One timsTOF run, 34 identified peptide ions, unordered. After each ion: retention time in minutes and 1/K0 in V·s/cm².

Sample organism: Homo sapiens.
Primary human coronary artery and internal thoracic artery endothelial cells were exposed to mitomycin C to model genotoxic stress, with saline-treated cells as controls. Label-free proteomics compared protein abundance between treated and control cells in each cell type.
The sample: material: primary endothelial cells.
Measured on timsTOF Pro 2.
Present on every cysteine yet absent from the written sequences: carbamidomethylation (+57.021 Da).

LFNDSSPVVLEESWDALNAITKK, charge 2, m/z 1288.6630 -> 1/K0 1.516, RT 60.8 min
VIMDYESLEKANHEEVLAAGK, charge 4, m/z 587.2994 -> 1/K0 0.893, RT 33.0 min
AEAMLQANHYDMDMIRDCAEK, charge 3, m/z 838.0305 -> 1/K0 0.981, RT 31.5 min
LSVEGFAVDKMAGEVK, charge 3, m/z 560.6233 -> 1/K0 0.781, RT 39.3 min
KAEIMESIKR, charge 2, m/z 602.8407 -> 1/K0 0.900, RT 11.3 min
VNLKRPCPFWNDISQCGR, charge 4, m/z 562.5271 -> 1/K0 0.750, RT 31.4 min
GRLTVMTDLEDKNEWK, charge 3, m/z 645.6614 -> 1/K0 0.897, RT 30.3 min
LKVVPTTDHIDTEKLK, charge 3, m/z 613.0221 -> 1/K0 0.894, RT 19.6 min
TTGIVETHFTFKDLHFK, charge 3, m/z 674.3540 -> 1/K0 0.897, RT 38.8 min
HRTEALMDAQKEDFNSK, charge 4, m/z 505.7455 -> 1/K0 0.823, RT 12.4 min
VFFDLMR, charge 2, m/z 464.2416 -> 1/K0 0.791, RT 47.4 min
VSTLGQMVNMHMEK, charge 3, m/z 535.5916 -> 1/K0 0.787, RT 30.6 min
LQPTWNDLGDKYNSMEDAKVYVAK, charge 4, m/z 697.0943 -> 1/K0 0.922, RT 37.4 min
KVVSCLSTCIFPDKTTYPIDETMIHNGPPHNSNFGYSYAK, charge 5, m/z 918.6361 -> 1/K0 1.022, RT 44.0 min
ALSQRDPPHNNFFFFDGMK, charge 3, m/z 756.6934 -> 1/K0 0.880, RT 44.0 min
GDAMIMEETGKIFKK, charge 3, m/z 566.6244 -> 1/K0 0.800, RT 33.0 min
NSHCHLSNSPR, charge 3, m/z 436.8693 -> 1/K0 0.784, RT 5.5 min
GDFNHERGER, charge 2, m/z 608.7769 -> 1/K0 0.863, RT 5.5 min
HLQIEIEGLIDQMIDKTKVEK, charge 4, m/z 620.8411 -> 1/K0 0.861, RT 58.8 min
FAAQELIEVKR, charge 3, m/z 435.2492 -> 1/K0 0.736, RT 29.2 min
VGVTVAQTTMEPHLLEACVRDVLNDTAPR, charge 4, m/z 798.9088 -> 1/K0 1.016, RT 54.7 min
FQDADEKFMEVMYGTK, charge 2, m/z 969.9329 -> 1/K0 1.120, RT 40.1 min
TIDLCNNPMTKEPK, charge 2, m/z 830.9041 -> 1/K0 1.099, RT 22.9 min
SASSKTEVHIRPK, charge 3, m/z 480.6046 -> 1/K0 0.774, RT 6.6 min
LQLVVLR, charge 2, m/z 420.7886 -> 1/K0 0.761, RT 37.5 min
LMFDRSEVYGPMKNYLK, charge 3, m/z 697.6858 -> 1/K0 0.936, RT 40.7 min
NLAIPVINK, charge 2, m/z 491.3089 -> 1/K0 0.804, RT 35.4 min
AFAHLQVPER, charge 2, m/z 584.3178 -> 1/K0 0.908, RT 21.1 min
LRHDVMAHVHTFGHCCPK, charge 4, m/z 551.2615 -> 1/K0 0.853, RT 11.9 min
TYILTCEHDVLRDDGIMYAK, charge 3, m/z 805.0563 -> 1/K0 0.969, RT 38.3 min
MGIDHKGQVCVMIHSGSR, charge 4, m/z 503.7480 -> 1/K0 0.802, RT 16.9 min
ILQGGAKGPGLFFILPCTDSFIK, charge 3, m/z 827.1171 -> 1/K0 0.931, RT 60.8 min
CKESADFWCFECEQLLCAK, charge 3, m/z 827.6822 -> 1/K0 0.922, RT 50.2 min
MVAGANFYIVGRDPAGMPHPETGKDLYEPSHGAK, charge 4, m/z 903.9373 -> 1/K0 1.048, RT 35.6 min